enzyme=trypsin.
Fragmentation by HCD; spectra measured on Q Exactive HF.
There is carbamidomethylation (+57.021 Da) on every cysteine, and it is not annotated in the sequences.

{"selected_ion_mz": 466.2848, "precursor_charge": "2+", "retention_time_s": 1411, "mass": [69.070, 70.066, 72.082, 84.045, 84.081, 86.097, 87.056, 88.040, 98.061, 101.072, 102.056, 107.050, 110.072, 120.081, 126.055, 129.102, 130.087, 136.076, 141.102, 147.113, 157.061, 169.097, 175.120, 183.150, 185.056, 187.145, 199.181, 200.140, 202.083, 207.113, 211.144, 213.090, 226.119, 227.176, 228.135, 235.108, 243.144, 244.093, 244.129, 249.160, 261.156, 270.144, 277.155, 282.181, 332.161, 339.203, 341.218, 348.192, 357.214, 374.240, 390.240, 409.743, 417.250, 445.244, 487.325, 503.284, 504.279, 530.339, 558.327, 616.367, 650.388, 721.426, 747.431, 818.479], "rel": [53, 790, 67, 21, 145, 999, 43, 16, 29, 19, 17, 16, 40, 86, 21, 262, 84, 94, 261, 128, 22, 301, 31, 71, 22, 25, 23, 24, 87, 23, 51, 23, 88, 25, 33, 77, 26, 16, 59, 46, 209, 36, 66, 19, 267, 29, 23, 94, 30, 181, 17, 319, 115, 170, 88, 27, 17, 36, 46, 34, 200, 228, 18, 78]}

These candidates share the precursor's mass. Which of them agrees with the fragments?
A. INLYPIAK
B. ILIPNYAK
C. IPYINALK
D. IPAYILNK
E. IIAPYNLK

Choice D (IPAYILNK). How many b and y ions does each candidate match? 6 for A, 4 for B, 5 for C, 12 for D and 6 for E.

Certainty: near certain, 99%
Peak labels: Imm-P at 70.066; Imm-K-NH3 at 84.081; Imm-L/I at 86.097; Imm-N at 87.056; y1-H2O at 129.102; y1-NH3 at 130.087; Imm-Y at 136.076; PA-CO internal at 141.102; y1 at 147.113; PA internal at 169.097; a2 at 183.150; IL-CO internal at 199.181; LN-CO internal at 200.140; AY-CO internal at 207.113; b2 at 211.144; IL internal at 227.176; LN internal at 228.135; AY internal at 235.108; y2-H2O at 243.144; y2-NH3 at 244.129; YI-CO internal at 249.160; y2 at 261.156; YI internal at 277.155; b3 at 282.181; PAY internal at 332.161; ILN internal at 341.218; AYI internal at 348.192; y3-NH3 at 357.214; y3 at 374.240; YIL internal at 390.240; y7²⁺ at 409.743; a4 at 417.250; b4 at 445.244; y4 at 487.325; YILN internal at 504.279; b5 at 558.327; y5 at 650.388; y6 at 721.426; y7 at 818.479